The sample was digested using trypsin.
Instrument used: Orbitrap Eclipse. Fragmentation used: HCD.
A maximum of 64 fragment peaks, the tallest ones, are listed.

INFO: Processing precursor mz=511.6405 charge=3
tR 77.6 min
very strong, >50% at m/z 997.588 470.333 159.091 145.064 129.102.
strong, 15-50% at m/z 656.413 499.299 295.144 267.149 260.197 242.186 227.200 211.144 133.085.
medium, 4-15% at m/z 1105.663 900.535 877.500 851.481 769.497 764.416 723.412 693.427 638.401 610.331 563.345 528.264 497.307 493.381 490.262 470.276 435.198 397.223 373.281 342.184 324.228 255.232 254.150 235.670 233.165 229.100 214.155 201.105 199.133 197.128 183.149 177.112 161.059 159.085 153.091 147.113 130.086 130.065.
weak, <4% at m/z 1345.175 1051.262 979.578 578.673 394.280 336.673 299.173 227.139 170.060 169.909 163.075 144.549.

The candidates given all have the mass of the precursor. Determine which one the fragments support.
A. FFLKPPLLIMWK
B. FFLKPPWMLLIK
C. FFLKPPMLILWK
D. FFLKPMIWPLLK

Choose D, FFLKPMIWPLLK. A count of matched b and y ions gives 7 for A, 9 for B, 7 for C and 15 for D.

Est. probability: 99%
Assigned peaks: 129.102 is y1-H2O, 130.086 is y1-NH3, 147.113 is y1, 159.091 is imm. W, 183.149 is int PL-CO, 201.105 is int PM-CO, 211.144 is int PL, 229.100 is int PM, 235.670 is y4++, 242.186 is y2-H2O, 260.197 is y2, 267.149 is a2, 295.144 is b2, 324.228 is int PLL, 342.184 is int PMI, 373.281 is y3, 397.223 is int IWP, 470.276 is int LKPM, 470.333 is y4, 499.299 is y8++, 528.264 is int PMIW, 563.345 is y9++, 656.413 is y5, 693.427 is y11++, 764.416 is b6, 769.497 is y6, 877.500 is b7, 900.535 is y7, 997.588 is y8